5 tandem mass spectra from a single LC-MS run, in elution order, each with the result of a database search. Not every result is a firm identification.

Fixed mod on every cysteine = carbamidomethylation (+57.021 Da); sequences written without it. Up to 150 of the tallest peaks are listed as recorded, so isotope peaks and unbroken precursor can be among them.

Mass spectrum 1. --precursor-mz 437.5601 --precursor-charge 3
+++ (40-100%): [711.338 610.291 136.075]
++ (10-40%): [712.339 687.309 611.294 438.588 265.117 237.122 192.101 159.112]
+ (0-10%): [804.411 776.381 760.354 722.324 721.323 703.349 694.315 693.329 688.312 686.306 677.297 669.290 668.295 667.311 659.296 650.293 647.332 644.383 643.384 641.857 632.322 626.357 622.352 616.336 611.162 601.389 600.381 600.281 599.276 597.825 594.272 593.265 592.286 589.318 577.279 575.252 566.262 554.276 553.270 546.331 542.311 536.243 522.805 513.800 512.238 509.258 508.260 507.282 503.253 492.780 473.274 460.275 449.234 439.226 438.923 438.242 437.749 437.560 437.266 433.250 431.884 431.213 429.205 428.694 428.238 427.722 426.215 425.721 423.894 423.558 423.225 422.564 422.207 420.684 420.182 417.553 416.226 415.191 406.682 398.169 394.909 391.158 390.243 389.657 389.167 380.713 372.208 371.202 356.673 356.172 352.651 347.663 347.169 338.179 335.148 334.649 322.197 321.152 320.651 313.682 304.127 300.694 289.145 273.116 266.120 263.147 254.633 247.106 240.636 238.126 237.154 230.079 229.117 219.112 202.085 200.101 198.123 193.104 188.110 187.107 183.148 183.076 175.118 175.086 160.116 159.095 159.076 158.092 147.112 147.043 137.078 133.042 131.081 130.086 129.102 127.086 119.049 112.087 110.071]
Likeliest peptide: RVDHCPIK(carb)SR - 40%
Identified fragments: 643.38 [y5], 508.26 [b4], 133.04 [immonium C(cam)], 175.12 [y1], 371.20 [b3], 334.65 [b5 2+], 110.07 [immonium H], 644.38 [y5 M+1], 626.36 [y5-NH3], 668.30 [b5], 437.56 [prec 3+], 254.63 [b4 2+], 322.20 [y5 2+], 509.26 [b4 M+1], 546.33 [y4], 431.88 [prec-NH3 3+], 433.25 [y3], 416.23 [y3-NH3], 158.09 [y1-NH3], 313.68 [y5-NH3 2+], 335.15 [b5 2+ M+1], 372.21 [b3 M+1], 112.09 [immonium R-NH3]

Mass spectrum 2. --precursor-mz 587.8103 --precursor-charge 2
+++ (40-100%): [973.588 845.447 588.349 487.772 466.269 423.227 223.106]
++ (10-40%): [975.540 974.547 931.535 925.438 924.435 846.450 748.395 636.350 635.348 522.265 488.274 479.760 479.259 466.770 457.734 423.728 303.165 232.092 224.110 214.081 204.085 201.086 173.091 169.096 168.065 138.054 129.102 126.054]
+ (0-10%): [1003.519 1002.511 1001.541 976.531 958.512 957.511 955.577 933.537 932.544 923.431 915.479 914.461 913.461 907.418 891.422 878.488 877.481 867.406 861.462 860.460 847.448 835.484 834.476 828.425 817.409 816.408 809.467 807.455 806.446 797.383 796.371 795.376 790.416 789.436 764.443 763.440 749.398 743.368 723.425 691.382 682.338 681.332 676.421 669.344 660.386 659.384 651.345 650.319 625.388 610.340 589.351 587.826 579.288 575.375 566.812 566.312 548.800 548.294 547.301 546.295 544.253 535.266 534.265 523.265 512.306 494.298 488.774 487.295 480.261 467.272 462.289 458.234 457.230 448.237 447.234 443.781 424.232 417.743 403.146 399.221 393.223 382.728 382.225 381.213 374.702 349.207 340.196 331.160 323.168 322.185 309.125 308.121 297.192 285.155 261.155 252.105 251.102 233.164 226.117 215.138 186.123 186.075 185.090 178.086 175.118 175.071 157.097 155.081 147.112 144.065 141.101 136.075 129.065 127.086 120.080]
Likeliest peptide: unassigned

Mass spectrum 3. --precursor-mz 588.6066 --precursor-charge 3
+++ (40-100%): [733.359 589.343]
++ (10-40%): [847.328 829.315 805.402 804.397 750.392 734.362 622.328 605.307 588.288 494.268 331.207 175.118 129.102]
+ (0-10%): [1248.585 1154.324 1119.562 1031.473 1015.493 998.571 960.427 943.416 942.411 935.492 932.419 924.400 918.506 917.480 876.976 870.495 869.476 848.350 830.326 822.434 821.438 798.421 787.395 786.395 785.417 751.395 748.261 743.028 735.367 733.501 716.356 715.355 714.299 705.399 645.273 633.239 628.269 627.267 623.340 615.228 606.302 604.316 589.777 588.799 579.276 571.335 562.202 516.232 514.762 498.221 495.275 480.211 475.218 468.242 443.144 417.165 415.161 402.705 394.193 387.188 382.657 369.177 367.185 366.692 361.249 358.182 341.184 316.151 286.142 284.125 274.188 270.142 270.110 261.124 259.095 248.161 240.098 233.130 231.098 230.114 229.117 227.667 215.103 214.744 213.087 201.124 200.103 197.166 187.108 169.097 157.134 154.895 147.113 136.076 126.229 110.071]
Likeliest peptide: VDATEESDLAQ(-nh3)QYGVR - 70%
Identified fragments: 733.36 [y6], 804.40 [y7], 494.27 [y4], 622.33 [y5], 331.21 [y3], 605.31 [y5-NH3], 847.33 [b8], 734.36 [y6 M+1], 829.32 [b8-H2O], 175.12 [y1], 805.40 [y7 M+1], 215.10 [b2], 136.08 [immonium Y], 369.18 [b4-H2O], 187.11 [a2], 942.41 [b9-H2O], 627.27 [b6-H2O], 645.27 [b6], 402.71 [y7 2+], 495.28 [y4 M+1], 917.48 [y8], 498.22 [b5-H2O], 367.19 [y6 2+], 229.12 [internal DL], 516.23 [b5], 394.19 [y7-NH3 2+], 387.19 [b4], 932.42 [a9], 316.15 [internal SDL], 417.17 [internal DATE], 1031.47 [b10], 943.42 [b9-H2O M+1], 1119.56 [y10], 960.43 [b9], 735.37 [y6 M+2], 231.10 [internal TE], 830.33 [b8-H2O M+1], 213.09 [internal TE-H2O], 240.10 [internal Q(-nh3)Q], 1248.59 [y11], 628.27 [b6-H2O M+1], 286.14 [b3], 201.12 [internal DL-CO], 714.30 [b7-H2O], 259.10 [internal EE], 274.19 [y2], 1015.49 [y9-NH3]

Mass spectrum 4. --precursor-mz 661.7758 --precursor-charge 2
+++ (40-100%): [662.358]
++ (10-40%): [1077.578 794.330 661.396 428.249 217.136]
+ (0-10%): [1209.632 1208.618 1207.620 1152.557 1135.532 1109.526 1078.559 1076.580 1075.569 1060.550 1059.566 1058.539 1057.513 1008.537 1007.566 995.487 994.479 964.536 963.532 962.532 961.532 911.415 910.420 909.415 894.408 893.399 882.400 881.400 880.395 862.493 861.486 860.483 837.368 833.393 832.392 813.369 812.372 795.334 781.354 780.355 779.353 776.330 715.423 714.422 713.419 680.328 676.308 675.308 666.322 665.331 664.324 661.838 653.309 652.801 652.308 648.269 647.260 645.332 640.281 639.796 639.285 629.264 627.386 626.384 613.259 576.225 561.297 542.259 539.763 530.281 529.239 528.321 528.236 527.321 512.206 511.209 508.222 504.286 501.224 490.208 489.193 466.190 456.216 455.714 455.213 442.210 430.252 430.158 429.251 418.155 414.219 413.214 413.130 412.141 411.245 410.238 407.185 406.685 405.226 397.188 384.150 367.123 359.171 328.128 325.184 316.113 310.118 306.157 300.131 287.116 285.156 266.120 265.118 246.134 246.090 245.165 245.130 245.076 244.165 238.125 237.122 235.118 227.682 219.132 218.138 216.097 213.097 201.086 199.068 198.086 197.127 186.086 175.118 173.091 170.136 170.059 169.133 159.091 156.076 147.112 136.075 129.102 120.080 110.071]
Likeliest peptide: EDANVFASAMMH - 99%
Calculated monoisotopic mass: 1321.5431 Da | Protein: Protein enabled homolog (ENAH, Q8N8S7) | Protein positions: 95-106 | Protein's organism: Homo sapiens
Identified fragments: 794.33 [y7], 156.08 [y1], 647.26 [y6], 110.07 [immonium H], 120.08 [immonium F], 795.33 [y7 M+1], 287.12 [y2], 576.23 [y5], 511.21 [b5-H2O], 245.08 [b2], 412.14 [b4-H2O], 430.16 [b4], 893.40 [y8], 648.27 [y6 M+1], 418.16 [y3], 894.41 [y8 M+1], 316.11 [b3], 413.13 [b4-NH3], 489.19 [y4], 285.16 [internal ANV]

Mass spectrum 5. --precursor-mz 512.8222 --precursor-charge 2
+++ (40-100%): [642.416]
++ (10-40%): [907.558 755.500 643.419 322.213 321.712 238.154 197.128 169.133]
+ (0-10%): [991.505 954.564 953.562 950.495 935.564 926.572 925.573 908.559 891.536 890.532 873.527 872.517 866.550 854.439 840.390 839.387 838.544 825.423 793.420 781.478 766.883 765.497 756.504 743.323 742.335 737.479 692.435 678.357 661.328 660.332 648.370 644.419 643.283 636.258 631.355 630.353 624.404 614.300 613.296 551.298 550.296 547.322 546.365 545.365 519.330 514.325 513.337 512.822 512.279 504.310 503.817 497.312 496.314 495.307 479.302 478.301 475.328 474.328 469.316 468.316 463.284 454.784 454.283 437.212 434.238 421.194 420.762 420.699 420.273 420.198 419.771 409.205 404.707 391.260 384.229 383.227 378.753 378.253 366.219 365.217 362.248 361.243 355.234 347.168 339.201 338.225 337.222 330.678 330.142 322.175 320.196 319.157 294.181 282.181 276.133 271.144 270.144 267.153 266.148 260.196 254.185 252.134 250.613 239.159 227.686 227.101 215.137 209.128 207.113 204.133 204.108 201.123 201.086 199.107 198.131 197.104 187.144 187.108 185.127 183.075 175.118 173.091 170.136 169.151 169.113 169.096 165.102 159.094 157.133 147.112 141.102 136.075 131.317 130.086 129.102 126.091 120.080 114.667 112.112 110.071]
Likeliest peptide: VST(-h2o)LPAITLK - 70%; VS(-h2o)TLPAITLK - 20%
Protein: Cathepsin D (CTSD, P07339) | Protein positions: 332-341 | Protein's organism: Homo sapiens
Identified fragments (best match): 642.42 [y6], 321.71 [y6 2+], 643.42 [y6 M+1], 197.13 [internal T(-h2o)L], 169.13 [internal T(-h2o)L-CO], 907.56 [y9-H2O], 322.21 [y6 2+ M+1], 755.50 [y7], 454.28 [y9-H2O 2+], 419.77 [y8 2+], 361.24 [y3], 365.22 [b4-H2O], 545.37 [y5], 908.56 [y9-H2O M+1], 383.23 [b4], 147.11 [y1], 454.78 [y9-H2O 2+ M+1], 474.33 [y4], 496.31 [internal PAITL], 169.10 [b2-H2O], 756.50 [y7 M+1], 282.18 [internal LPA], 129.10 [y1-H2O], 157.13 [internal AI-CO], 420.27 [y8 2+ M+1], 925.57 [y9], 378.25 [y7 2+], 198.13 [internal T(-h2o)L M+1], 130.09 [y1-NH3], 624.40 [y6-H2O], 546.37 [y5 M+1], 270.14 [b3], 252.13 [b3-H2O], 260.20 [y2], 384.23 [b4 M+1], 644.42 [y6 M+2], 926.57 [y9 M+1], 170.14 [internal T(-h2o)L-CO M+1], 294.18 [internal T(-h2o)LP], 378.75 [y7 2+ M+1], 475.33 [y4 M+1], 355.23 [a4], 366.22 [b4-H2O M+1], 362.25 [y3 M+1], 838.54 [y8], 185.13 [internal AI], 504.31 [prec-NH3 2+], 271.14 [b3 M+1], 215.14 [internal IT], 497.31 [internal PAITL M+1], 187.11 [b2], 187.14 [internal IT-CO], 512.82 [prec 2+], 463.28 [y9 2+], 503.82 [prec-H2O 2+]

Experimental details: The biological source of the sample is Homo sapiens. Biopsy ground in liquid nitrogen, TCA/acetone precipitation, urea solubilisation, reduction/alkylation, trypsin digestion; EASY-nLC 1200 nanoflow LC, Orbitrap Exploris 480, label-free. The sample: material: colon biopsy tissue; clinical group: severe ulcerative colitis; treatment: none (no infliximab history). For digestion, trypsin was used. Acquisition details: instrument Orbitrap Exploris 480, fragmentation HCD.